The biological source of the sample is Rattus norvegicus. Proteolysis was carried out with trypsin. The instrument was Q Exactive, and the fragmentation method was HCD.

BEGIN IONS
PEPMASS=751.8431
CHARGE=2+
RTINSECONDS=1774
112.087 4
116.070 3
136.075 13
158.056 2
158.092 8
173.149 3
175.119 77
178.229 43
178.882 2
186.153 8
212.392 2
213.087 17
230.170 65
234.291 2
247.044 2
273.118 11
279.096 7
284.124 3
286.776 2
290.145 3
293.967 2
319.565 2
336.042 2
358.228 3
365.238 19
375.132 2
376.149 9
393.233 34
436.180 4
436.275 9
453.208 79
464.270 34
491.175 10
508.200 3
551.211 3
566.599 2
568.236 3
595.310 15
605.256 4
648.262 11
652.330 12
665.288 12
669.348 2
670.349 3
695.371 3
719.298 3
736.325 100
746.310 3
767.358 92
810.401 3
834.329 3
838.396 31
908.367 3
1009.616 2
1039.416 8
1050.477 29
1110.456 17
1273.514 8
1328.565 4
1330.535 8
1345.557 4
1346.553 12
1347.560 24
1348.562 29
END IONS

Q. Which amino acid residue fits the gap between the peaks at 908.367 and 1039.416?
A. The interval measures 131.049 and matches methionine (M), residue mass 131.040.

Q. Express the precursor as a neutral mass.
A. The calculation (m/z − 1.00728) × 2 returns 1501.672 Da.

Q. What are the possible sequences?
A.
1. [TMT6plex]-YAMGDAPDYDR (99%)

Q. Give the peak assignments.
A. 112.087 is immonium R-NH3; 136.075 is immonium Y; 158.092 is y1-NH3; 175.119 is y1; 213.087 is internal-PD; 230.170 is cleaved tag; 273.118 is y2-NH3; 279.096 is internal-DY; 284.124 is internal-DAP; 290.145 is y2; 365.238 is a1; 375.132 is internal-AMGD; 376.149 is internal-PDY; 393.233 is b1; 436.180 is y3-NH3; 436.275 is a2; 453.208 is y3; 464.270 is b2; 491.175 is internal-PDYD; 551.211 is y4-NH3; 568.236 is y4; 595.310 is b3; 648.262 is y5-NH3; 652.330 is b4; 665.288 is y5; 719.298 is y6-NH3; 736.325 is y6; 767.358 is b5; 810.401 is a6; 834.329 is y7-NH3; 838.396 is b6; 908.367 is y8; 1039.416 is y9; 1050.477 is b8; 1110.456 is y10; 1328.565 is b10

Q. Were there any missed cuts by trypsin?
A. No missed cleavages.

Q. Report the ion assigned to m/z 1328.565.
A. The ion b10 gives the peak at m/z 1328.565; it corresponds to the first 10 residues (YAMGDAPDYD), charge 1+.

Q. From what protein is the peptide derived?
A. Glutathione S-transferase Mu 1 (Gstm1, P04905), residues 33 to 43; it is shared, with other genes numbering 4.

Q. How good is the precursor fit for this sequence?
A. The m/z calculates to 751.8428, so the error is +0.4 ppm.